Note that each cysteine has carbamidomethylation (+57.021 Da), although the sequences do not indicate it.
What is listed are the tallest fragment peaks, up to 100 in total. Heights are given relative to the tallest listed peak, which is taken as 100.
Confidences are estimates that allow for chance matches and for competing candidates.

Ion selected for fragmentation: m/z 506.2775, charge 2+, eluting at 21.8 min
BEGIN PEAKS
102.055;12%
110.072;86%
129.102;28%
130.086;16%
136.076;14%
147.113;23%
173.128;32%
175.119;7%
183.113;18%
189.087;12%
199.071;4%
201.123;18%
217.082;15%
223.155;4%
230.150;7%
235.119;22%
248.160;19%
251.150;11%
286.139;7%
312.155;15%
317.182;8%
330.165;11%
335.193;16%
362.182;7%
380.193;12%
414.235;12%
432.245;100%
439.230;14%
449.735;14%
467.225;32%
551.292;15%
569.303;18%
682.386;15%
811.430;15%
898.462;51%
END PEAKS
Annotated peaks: 147.113 y1; 248.160 y2; 335.193 y3; 432.245 y4; 569.303 y5; 682.386 y6; 811.430 y7; 898.462 y8; 449.735 y8++; 201.123 b2; 330.165 b3; 129.102 y1-H2O; 130.086 y1-NH3; 230.150 y2-H2O; 317.182 y3-H2O; 414.235 y4-H2O; 551.292 y5-H2O; 183.113 b2-H2O; 312.155 b3-H2O; 173.128 a2; 189.087 internal-ST; 199.071 internal-SE-H2O; 217.082 internal-SE; 223.155 internal-LH-CO; 235.119 internal-HP; 251.150 internal-LH; 286.139 internal-PST; 362.182 internal-ELH-H2O; 380.193 internal-ELH; 467.225 internal-SELH; 102.055 immonium E; 110.072 immonium H
Rank 1: ISELHPSTK
Confidence: 0.99
Next best: nothing close
Modifications: none; Matched intensity: 95%; Bonds covered: 8 of 8; Organism: Synechococcus elongatus; Precursor neutral mass: 1010.540 Da; Order not fixed by the main ion series: none

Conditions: The sample originates from Synechococcus elongatus PCC 7942 = FACHB-805. Experimental condition: strain: PCC 7942; material: isolated thylakoid membranes; genotype: wild type; medium: BG11; treatment: growth light (40 µmol photons m-2 s-1); time: 14 days. Proteins were cut into peptides with trypsin. The peptides were measured on Q Exactive.